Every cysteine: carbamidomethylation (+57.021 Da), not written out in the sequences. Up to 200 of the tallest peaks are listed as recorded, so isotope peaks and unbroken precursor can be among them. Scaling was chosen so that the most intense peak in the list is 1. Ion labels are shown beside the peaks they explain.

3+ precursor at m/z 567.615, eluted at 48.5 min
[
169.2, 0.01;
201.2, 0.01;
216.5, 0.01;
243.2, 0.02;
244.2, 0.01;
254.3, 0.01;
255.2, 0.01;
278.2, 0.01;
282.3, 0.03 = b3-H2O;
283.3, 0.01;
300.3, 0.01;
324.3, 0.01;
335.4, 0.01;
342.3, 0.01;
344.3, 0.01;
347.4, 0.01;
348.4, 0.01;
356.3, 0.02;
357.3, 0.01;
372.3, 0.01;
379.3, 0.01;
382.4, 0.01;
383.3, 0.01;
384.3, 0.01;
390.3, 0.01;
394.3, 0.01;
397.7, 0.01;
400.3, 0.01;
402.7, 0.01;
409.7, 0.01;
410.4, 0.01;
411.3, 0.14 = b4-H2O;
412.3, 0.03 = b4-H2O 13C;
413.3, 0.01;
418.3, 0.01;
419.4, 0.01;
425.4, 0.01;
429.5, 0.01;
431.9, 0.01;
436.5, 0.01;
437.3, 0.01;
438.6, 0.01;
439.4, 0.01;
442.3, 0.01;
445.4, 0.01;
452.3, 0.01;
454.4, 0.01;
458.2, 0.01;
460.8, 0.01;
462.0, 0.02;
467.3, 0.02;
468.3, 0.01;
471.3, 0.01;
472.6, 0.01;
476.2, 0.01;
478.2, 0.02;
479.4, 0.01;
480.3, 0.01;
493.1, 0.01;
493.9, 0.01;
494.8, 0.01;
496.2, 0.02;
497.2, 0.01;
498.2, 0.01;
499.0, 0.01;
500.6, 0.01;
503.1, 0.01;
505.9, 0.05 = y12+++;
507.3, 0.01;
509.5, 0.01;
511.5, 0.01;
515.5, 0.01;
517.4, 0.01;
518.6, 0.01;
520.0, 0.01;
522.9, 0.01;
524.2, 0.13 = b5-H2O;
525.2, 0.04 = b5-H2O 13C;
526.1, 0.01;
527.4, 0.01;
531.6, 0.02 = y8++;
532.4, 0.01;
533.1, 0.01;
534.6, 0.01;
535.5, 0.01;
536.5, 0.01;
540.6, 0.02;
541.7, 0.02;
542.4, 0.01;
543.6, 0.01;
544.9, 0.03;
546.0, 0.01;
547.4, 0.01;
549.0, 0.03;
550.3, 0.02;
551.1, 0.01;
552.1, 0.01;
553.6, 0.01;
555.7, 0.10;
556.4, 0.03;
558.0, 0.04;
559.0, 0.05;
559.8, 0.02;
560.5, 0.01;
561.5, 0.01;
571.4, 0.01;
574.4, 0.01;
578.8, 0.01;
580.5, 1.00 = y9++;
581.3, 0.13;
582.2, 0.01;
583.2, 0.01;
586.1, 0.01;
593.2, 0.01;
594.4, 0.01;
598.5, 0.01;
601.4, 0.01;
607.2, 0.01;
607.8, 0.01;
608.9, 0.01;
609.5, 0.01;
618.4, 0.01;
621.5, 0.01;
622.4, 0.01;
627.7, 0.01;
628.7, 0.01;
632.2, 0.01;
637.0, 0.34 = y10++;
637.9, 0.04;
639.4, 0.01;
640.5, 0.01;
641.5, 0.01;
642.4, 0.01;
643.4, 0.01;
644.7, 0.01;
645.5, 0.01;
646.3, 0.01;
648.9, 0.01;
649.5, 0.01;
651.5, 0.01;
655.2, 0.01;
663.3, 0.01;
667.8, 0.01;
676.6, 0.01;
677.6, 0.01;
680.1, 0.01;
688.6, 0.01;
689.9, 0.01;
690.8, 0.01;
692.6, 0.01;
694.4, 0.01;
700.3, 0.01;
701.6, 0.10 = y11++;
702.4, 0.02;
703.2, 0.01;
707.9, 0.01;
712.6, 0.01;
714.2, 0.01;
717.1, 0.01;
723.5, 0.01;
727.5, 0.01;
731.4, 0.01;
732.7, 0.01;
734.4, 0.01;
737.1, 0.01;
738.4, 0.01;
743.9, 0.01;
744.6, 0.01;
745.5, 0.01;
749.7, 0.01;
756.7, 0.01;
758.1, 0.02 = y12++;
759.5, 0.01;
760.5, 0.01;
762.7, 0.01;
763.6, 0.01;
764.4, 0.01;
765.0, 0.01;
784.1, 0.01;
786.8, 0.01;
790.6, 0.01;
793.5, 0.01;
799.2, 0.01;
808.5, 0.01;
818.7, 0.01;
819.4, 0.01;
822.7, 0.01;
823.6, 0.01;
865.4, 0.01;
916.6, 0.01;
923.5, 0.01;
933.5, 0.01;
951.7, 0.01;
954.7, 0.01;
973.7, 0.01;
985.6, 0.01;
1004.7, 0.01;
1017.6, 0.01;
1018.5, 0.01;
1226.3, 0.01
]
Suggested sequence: EGLELPEDEEEKKR
Reliability: high
Modified residues: none; Elemental formula: C71H117N19O29; Calculated mass: 1699.8265 Da; Matched intensity: 57%; Cleavages seen: 5 of 13; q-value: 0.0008; Neutral mass: 1699.823 Da

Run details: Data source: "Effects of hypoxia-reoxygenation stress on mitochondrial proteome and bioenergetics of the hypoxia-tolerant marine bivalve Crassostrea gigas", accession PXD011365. Species: Magallana gigas. Experimental condition: material: gill mitochondria; extract: phosphoprotein-enriched mitochondrial proteins. Protease used: trypsin. Fragmentation | CID. Expect fragment mass errors of up to 0.5 m/z.